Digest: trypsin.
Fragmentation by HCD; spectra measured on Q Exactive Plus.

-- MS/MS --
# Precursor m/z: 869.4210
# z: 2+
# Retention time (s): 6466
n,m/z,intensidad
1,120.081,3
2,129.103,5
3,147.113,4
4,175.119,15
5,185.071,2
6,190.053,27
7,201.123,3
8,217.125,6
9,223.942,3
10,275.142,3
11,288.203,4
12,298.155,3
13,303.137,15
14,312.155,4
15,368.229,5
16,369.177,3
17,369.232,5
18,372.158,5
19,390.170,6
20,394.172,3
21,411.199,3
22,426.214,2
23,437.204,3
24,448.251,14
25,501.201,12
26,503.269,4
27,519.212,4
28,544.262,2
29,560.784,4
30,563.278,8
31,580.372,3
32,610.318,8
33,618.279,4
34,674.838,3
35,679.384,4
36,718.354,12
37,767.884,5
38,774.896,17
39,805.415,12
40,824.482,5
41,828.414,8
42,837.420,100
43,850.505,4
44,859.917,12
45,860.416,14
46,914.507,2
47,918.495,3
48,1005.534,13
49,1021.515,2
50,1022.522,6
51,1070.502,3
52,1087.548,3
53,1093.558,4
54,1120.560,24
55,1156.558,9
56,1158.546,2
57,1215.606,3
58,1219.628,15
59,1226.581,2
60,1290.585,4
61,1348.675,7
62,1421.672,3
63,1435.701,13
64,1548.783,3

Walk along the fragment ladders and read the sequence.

A precursor at m/z 869.4210 with charge 2+ means a neutral mass of 1736.827 Da.

Start at 19.018 (water plus a proton) and follow the y series from the C-terminus:
y1 175.119: +156.101 = R
y(n) 448.251: +273.132 = an unresolved gap
y(n) 563.278: +115.027 = D
y(n) 805.415: +242.137 = a gap that could be E + L/I, or K + N
y(n) 918.495: +113.080 = L/I
y(n) 1005.534: +87.039 = S
y(n) 1120.560: +115.026 = D
y(n) 1219.628: +99.068 = V
y(n) 1348.675: +129.047 = E
y(n) 1435.701: +87.026 = S
y(n) 1548.783: +113.082 = L/I
Last y ion to whole peptide (MH+): 189.05 = M(+15.99) with the terminal +42.01

b series | from N-terminus | start H+ (1.007):
b1 190.053: +189.046 = M(+15.99) with the terminal +42.01
b2 303.137: +113.084 = L/I
b3 390.170: +87.033 = S
b4 519.212: +129.042 = E
b5 618.279: +99.067 = V
b(n) 1290.585: +672.306 = an unresolved gap

Putting the steps together: (ac)-M(ox)LSEVDSL<gap 242.137>D<gap 273.132>R. This is not a full sequence. Mass does not tell L from I, so L stands for either.

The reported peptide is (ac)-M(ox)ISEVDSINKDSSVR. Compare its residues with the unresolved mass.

NK weighs 242.138, for the gap of 242.137.
SSV weighs 273.132, for the gap of 273.132.
Calculated mass 1736.825 Da; observed 1736.827 Da.

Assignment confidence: 0.99
Peak annotations: 175.12 -> y1, 448.25 -> y4, 563.28 -> y5, 805.42 -> y7, 918.50 -> y8, 1005.53 -> y9, 503.27 -> y9++, 1120.56 -> y10, 560.78 -> y10++, 1219.63 -> y11, 610.32 -> y11++, 1348.68 -> y12, 674.84 -> y12++, 1435.70 -> y13, 718.35 -> y13++, 1548.78 -> y14, 774.90 -> y14++, 190.05 -> b1, 303.14 -> b2, 390.17 -> b3, 519.21 -> b4, 618.28 -> b5, 1290.59 -> b11, 372.16 -> b3-H2O, 501.20 -> b4-H2O, 1226.58 -> b11-CH4SO, 275.14 -> a2, 837.42 -> precursor-CH4SO++, 860.42 -> precursor-H2O++, 201.12 -> int IS